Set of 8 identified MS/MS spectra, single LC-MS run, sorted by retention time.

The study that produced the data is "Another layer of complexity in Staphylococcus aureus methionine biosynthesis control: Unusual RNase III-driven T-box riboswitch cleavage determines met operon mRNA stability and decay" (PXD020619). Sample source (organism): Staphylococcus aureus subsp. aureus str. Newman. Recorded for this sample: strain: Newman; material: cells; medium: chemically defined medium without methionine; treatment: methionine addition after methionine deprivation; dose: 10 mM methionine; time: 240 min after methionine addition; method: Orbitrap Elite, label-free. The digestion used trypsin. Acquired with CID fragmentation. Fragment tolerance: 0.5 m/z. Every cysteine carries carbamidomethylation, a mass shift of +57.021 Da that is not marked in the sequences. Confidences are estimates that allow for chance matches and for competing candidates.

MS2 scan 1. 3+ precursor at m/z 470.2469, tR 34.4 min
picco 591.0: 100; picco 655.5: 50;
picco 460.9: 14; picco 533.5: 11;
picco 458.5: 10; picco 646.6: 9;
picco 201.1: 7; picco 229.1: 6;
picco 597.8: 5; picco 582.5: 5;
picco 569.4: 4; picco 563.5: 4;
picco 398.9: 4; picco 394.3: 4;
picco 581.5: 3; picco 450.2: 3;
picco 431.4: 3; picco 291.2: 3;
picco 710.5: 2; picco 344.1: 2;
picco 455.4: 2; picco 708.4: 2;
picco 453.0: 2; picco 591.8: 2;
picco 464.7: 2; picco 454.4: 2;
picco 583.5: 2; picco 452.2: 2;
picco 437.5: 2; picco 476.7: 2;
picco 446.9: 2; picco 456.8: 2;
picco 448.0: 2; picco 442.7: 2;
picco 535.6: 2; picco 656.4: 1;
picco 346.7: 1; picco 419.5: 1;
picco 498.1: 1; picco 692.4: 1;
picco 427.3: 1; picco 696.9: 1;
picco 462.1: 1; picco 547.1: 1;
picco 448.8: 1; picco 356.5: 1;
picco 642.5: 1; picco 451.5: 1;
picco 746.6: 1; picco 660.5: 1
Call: VEDINKEMFKR (99%)
Mods: none; Chemical formula: C61H101N17O19S; Calculated monoisotopic mass: 1407.7180 Da; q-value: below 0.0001; From protein: Chorismate synthase (aroC, A6QH17); Order not shown by the fragments: I4-K6, F9-R11
Peaks accounted for: 201.1 [a(2)], 229.1 [b(2)], 291.2 [y(4) 2+], 344.1 [b(3)], 450.2 [y(3)], 533.5 [y(8) 2+], 581.5 [y(4)], 591.0 [y(9) 2+], 646.6 [y(10)-H2O 2+], 655.5 [y(10) 2+], 710.5 [y(5)]

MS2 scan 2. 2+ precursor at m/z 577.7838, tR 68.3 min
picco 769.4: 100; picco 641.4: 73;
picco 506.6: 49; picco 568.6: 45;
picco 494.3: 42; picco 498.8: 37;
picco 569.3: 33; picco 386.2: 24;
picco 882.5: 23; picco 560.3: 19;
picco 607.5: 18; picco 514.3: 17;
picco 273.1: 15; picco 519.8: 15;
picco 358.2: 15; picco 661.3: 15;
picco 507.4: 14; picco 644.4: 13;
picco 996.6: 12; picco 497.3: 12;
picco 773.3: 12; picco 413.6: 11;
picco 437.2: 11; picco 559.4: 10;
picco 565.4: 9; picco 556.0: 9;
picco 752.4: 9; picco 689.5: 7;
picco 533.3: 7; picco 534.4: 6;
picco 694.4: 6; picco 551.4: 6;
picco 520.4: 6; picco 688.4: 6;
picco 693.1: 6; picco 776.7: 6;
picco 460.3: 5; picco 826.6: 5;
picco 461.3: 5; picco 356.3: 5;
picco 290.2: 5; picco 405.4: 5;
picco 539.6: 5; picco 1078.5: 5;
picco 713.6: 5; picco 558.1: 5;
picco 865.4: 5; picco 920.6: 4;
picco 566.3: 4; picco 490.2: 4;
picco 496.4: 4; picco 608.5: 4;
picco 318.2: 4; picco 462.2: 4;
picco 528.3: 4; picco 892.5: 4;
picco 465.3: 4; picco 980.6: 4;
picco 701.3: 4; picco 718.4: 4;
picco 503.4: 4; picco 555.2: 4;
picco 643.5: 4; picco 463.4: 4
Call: SANIQFGFDR (99%)
Mods: none; Chemical formula: C51H75N15O16; Calculated monoisotopic mass: 1153.5516 Da; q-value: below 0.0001; From protein: ABC transporter, ATP-binding protein (NWMN_1954, A0A0H3K9N2); Order not shown by the fragments: S1-A2
Peaks accounted for: 273.1 [b(3)], 290.2 [y(2)], 358.2 [a(4)], 386.2 [b(4)], 437.2 [y(3)], 494.3 [y(4)], 496.4 [b(5)-H2O], 497.3 [b(5)-NH3], 498.8 [y(8) 2+], 514.3 [b(5)], 568.6 [precursor-H2O 2+], 641.4 [y(5)], 644.4 [b(6)-NH3], 661.3 [b(6)], 701.3 [b(7)-NH3], 718.4 [b(7)], 752.4 [y(6)-NH3], 769.4 [y(6)], 882.5 [y(7)], 980.6 [b(9)], 996.6 [y(8)]

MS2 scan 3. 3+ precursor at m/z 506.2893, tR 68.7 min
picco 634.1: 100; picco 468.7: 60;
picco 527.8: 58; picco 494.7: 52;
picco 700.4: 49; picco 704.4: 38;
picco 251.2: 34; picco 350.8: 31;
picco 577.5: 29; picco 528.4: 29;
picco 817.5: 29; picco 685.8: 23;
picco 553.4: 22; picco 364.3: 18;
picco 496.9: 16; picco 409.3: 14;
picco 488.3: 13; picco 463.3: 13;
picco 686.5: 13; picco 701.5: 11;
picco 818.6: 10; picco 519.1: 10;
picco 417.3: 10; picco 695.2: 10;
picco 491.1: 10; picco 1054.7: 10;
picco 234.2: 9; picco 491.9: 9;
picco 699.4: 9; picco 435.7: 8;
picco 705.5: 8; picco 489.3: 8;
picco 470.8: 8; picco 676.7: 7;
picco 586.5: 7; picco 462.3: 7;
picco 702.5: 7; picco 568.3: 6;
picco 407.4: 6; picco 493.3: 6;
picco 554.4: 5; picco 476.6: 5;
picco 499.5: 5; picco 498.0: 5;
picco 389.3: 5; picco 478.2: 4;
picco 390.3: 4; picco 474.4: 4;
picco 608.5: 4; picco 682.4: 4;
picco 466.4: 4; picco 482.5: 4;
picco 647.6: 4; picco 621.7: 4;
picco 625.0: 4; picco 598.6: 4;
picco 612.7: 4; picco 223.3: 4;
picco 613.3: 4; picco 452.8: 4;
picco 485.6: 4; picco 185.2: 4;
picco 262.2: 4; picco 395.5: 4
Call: LHLVPSGIFYKDK (99%)
Mods: none; Chemical formula: C73H113N17O18; Calculated monoisotopic mass: 1515.8449 Da; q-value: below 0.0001; From protein: Adenylosuccinate synthetase (purA, P65884); Order not shown by the fragments: P5-S6, Y10-K11
Peaks accounted for: 251.2 [b(2)], 262.2 [y(2)], 350.8 [y(5) 2+], 364.3 [b(3)], 407.4 [y(6) 2+], 409.3 [b(8) 2+], 435.7 [y(7) 2+], 463.3 [b(4)], 468.7 [y(12) 3+], 519.1 [y(9)-H2O 2+], 527.8 [y(9) 2+], 553.4 [y(4)], 554.4 [y(4) iso1], 577.5 [y(10) 2+], 634.1 [y(11) 2+], 682.4 [y(5)-H2O], 685.8 [b(12) 2+], 700.4 [y(5)], 701.5 [y(5) iso1], 704.4 [b(7)], 705.5 [b(7) iso1], 817.5 [b(8)], 818.6 [b(8) iso1], 1054.7 [y(9)]

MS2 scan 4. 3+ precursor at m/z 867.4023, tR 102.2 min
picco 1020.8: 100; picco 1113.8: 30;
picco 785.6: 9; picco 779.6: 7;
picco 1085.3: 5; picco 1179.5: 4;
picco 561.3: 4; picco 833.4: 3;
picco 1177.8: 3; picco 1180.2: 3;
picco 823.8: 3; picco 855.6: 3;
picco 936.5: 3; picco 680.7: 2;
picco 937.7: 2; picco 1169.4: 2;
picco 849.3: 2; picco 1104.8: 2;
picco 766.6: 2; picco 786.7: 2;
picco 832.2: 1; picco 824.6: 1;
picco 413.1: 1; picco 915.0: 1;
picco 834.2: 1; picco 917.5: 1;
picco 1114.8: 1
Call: DMQGEPNYSSQIAYEIDKEVQR (90%)
Mods: none; Chemical formula: C110H170N30O41S; Calculated monoisotopic mass: 2599.1860 Da; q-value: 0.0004; From protein: ATP-dependent zinc metalloprotease FtsH (ftsH, A0A0H3KEJ6); Order not shown by the fragments: D1-M2, P6-Y8, S9-A13, Y14-R22
Peaks accounted for: 561.3 [b(5)], 680.7 [y(17) 3+], 785.6 [y(20) 3+], 833.4 [y(14) 2+], 1020.8 [y(17) 2+], 1085.3 [y(18) 2+], 1113.8 [y(19) 2+], 1177.8 [y(20) 2+], 1179.5 [y(9)]

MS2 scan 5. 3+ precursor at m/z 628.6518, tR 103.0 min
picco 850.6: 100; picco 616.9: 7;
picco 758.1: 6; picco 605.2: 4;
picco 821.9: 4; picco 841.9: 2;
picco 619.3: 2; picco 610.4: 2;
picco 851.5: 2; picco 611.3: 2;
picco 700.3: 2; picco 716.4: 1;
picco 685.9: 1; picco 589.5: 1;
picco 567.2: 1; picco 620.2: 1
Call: AIGQDATVSLFDEFDKK (90%)
Mods: none; Chemical formula: C84H130N20O29; Calculated monoisotopic mass: 1882.9313 Da; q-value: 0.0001; From protein: Iron compound ABC transporter, iron compound-binding protein (NWMN_2185, A0A0H3KA04); Order not shown by the fragments: A1-I2, D5-K17
Peaks accounted for: 758.1 [y(13) 2+], 821.9 [y(14) 2+], 850.6 [y(15) 2+]

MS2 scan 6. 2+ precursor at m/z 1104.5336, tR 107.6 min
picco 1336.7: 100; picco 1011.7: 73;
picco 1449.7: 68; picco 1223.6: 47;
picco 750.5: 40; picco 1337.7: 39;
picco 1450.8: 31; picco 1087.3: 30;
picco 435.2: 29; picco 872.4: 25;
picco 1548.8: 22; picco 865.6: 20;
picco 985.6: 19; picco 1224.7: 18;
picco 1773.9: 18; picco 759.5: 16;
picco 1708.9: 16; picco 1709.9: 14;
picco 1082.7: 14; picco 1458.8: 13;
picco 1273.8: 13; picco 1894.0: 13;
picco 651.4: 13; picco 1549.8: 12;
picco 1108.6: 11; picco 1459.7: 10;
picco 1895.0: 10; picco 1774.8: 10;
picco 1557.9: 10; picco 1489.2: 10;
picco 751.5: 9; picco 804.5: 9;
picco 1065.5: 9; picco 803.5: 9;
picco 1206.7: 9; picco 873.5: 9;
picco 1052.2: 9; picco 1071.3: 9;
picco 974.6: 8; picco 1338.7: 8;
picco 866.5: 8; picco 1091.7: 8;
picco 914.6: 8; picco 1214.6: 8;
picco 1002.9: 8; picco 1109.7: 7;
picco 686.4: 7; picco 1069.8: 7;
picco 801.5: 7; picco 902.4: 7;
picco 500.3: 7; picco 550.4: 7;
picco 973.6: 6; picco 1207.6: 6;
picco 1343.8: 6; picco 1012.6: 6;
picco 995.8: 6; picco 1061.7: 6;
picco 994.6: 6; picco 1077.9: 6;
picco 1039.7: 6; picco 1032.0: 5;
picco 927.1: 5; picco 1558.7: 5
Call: ADKGQCVILDNEDVTDFLR (99%)
Mods: only the fixed ones; Chemical formula: C93H150N26O34S; Calculated monoisotopic mass: 2207.0528 Da; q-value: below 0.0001; From protein: Cytidylate kinase (cmk, A6QH26); Order not shown by the fragments: A1-D2, G4-Q5, F17-R19
Peaks accounted for: 435.2 [y(3)], 500.3 [b(5)], 550.4 [y(4)], 651.4 [y(5)], 750.5 [y(6)], 751.5 [y(6) iso1], 759.5 [b(7)], 865.6 [y(7)], 866.5 [y(7) iso1], 872.4 [b(8)], 873.5 [b(8) iso1], 985.6 [b(9)], 994.6 [y(8)], 1011.7 [y(17) 2+], 1108.6 [y(9)], 1109.7 [y(9) iso1], 1214.6 [b(11)], 1223.6 [y(10)], 1224.7 [y(10) iso1], 1336.7 [y(11)], 1337.7 [y(11) iso1], 1343.8 [b(12)], 1449.7 [y(12)], 1450.8 [y(12) iso1], 1458.8 [b(13)], 1459.7 [b(13) iso1], 1548.8 [y(13)], 1549.8 [y(13) iso1], 1557.9 [b(14)], 1558.7 [b(14) iso1], 1708.9 [y(14)], 1709.9 [y(14) iso1], 1773.9 [b(16)], 1774.8 [b(16) iso1], 1894.0 [y(16)], 1895.0 [y(16) iso1]

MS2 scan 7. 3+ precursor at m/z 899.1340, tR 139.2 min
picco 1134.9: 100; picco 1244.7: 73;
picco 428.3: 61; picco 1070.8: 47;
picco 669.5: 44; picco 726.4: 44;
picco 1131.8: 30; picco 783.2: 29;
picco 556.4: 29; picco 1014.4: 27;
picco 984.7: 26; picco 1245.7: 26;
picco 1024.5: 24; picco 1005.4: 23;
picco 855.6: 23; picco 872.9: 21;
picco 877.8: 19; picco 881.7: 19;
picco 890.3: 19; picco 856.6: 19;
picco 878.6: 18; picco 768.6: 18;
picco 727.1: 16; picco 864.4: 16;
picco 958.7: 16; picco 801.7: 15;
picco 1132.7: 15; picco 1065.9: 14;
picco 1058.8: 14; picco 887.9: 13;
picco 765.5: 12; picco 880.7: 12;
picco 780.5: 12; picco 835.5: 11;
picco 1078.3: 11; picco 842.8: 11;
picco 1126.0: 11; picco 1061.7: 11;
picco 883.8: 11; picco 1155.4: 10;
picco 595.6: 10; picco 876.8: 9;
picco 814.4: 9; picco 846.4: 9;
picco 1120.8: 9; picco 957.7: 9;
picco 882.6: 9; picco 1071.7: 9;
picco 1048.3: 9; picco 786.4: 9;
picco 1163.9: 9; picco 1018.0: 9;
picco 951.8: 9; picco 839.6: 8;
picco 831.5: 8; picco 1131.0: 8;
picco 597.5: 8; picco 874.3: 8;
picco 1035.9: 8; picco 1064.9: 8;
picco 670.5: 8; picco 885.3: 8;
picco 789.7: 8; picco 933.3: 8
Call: SVDYKFDYIIPEQLESVIQPGVR (90%)
Mods: none; Chemical formula: C124H191N29O38; Calculated monoisotopic mass: 2694.3905 Da; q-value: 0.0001; From protein: Replication restart protein PriA (priA, A0A0H3K881); Order not shown by the fragments: S1-Y8, P11-L14, P20-R23
Peaks accounted for: 428.3 [y(4)], 556.4 [y(5)], 669.5 [y(6)], 670.5 [y(6) iso1], 726.4 [y(13) 2+], 768.6 [y(7)], 783.2 [y(14) 2+], 839.6 [y(15) 2+], 855.6 [y(8)], 984.7 [y(9)], 1070.8 [b(18) 2+], 1134.9 [b(19) 2+], 1244.7 [b(10)], 1245.7 [b(10) iso1]

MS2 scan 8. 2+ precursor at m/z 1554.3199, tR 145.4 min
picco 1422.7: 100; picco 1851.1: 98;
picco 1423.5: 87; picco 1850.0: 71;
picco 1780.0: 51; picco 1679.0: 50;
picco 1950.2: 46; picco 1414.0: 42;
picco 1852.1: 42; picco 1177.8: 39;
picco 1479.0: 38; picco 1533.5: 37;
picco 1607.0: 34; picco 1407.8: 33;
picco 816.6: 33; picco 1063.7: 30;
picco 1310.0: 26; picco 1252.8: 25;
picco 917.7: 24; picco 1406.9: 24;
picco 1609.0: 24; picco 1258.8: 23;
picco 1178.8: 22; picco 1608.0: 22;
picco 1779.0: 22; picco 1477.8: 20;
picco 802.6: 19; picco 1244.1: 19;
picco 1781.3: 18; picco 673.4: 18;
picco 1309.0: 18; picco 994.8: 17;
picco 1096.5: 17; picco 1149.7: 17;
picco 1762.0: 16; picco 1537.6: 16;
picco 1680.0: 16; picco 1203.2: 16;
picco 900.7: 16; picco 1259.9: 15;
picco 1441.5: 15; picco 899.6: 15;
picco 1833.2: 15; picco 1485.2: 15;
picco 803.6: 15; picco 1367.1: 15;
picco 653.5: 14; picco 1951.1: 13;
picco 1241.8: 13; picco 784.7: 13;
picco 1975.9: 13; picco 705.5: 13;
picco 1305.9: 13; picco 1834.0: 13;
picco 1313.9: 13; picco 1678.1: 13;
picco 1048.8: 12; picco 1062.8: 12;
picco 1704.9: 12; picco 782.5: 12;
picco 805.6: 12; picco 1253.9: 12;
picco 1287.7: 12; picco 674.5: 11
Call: TYPEITLVAGNVATAEATKDLFEAGADIVK (90%)
Mods: none; Chemical formula: C139H223N33O47; Calculated monoisotopic mass: 3106.6074 Da; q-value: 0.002; From protein: Inosine-5'-monophosphate dehydrogenase (guaB, P65169); Order not shown by the fragments: T1-Y2, P3-I5, L7-V8, A9-V12, L21-F22, A24-K30
Peaks accounted for: 673.4 [y(7)], 705.5 [b(6)], 802.6 [y(8)], 899.6 [b(8)-H2O], 917.7 [b(8)], 1062.8 [y(10)], 1177.8 [y(11)], 1178.8 [y(11) iso1], 1241.8 [b(12)-NH3], 1252.8 [y(25) 2+], 1258.8 [b(12)], 1259.9 [b(12) iso1], 1305.9 [y(12)], 1406.9 [y(13)], 1422.7 [y(28) 2+], 1477.8 [y(14)], 1607.0 [y(15)], 1608.0 [y(15) iso1], 1678.1 [y(16)], 1762.0 [y(17)-NH3], 1779.0 [y(17)], 1850.0 [y(18)], 1851.1 [y(18) iso1]